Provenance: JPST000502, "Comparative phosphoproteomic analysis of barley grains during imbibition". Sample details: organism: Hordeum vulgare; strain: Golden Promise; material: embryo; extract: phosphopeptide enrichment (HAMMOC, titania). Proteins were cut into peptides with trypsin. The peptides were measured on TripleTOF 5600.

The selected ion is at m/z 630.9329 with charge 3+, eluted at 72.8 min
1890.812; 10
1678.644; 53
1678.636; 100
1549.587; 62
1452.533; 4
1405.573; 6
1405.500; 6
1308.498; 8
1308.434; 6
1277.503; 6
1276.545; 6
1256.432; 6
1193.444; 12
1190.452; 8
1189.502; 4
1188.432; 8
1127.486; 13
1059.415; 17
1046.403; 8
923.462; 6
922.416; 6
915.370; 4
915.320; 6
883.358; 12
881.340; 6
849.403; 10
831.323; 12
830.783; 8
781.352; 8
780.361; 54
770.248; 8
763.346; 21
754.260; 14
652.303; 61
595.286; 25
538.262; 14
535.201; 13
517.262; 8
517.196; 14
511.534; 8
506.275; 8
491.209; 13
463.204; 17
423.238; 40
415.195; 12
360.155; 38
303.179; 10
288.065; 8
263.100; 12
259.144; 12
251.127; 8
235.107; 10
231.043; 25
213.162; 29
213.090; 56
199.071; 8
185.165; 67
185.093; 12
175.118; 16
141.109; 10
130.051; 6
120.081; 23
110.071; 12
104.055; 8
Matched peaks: 104.055 -> Imm-M, 120.081 -> Imm-F, 175.118 -> y(1), 185.165 -> a(2), 213.162 -> b(2), 259.144 -> y(2)-NH3, 360.155 -> int(PDF), 423.238 -> y(3), 538.262 -> y(4), 595.286 -> y(5), 652.303 -> y(6), 763.346 -> y(7)-NH3, 780.361 -> y(7), 1188.432 -> y(8), 1678.636 -> y(12)
Candidate: VIPDFMC[+305.0682]QGGDFTR 85%
Modifications: glutathionylation on C7; Mass error: +1.2 ppm; Share of listed intensity explained: 46%; Bond coverage: 8 of 13; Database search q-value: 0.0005; Observed mass: 1889.777 Da; Order taken from the database: V1-I2, P3-M6, F12-T13